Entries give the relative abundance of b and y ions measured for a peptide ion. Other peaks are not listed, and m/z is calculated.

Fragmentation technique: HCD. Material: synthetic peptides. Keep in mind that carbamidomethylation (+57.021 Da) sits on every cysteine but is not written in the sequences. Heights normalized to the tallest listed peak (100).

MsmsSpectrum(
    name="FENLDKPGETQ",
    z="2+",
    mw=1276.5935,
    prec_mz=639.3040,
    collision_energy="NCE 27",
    ions=[(147.076,29,"y1"),(248.124,33,"y2"),(277.118,75,"b2"),(391.161,50,"b3"),(444.227,2,"y8++"),(501.249,4,"y9++"),(504.245,10,"b4"),(531.241,58,"y5"),(565.770,2,"y10++"),(566.269,2,"b10++"),(619.272,12,"b5"),(659.336,24,"y6"),(747.367,3,"b6"),(774.363,82,"y7"),(887.447,36,"y8"),(1001.490,100,"y9"),(1030.484,15,"b9"),(1130.532,10,"y10"),(1131.532,16,"b10")]
)

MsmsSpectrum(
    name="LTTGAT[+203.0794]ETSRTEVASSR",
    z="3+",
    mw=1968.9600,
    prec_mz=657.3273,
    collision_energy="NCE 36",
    ions=[(175.119,45,"y1"),(215.139,32,"b2"),(349.183,8,"y3"),(420.220,13,"y4"),(496.760,7,"y9++"),(519.289,36,"y5"),(547.283,39,"y10++"),(611.805,22,"y11++"),(648.331,7,"y6"),(726.347,60,"b12++"),(749.379,23,"y7"),(799.387,5,"y13++"),(827.898,81,"y14++"),(878.421,100,"y15++"),(928.945,29,"y16++")]
)

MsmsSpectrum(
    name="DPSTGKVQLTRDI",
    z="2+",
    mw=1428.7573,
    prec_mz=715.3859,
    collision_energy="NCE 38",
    ions=[(132.102,2,"y1"),(213.087,28,"b2"),(247.129,2,"y2"),(300.119,17,"b3"),(401.167,2,"b4"),(403.230,11,"y3"),(458.188,7,"b5"),(486.795,9,"y8++"),(504.278,30,"y4"),(515.306,8,"y9++"),(565.830,9,"y10++"),(586.283,3,"b6"),(592.325,8,"b11++"),(609.346,15,"y11++"),(617.362,32,"y5"),(649.839,3,"b12++"),(657.872,60,"y12++"),(685.352,4,"b7"),(745.420,77,"y6"),(844.489,100,"y7"),(972.584,22,"y8"),(1029.605,70,"y9"),(1130.653,39,"y10"),(1217.685,39,"y11")]
)

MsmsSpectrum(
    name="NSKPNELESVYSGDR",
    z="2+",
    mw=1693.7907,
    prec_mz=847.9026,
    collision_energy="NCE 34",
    ions=[(175.119,18,"y1"),(202.082,5,"b2"),(330.177,3,"b3"),(434.199,7,"y4"),(597.263,8,"y5"),(683.318,5,"y12++"),(747.365,10,"y13++"),(783.363,17,"y7"),(912.406,14,"y8"),(1025.490,15,"y9"),(1154.532,6,"y10"),(1268.575,8,"y11"),(1365.628,100,"y12")]
)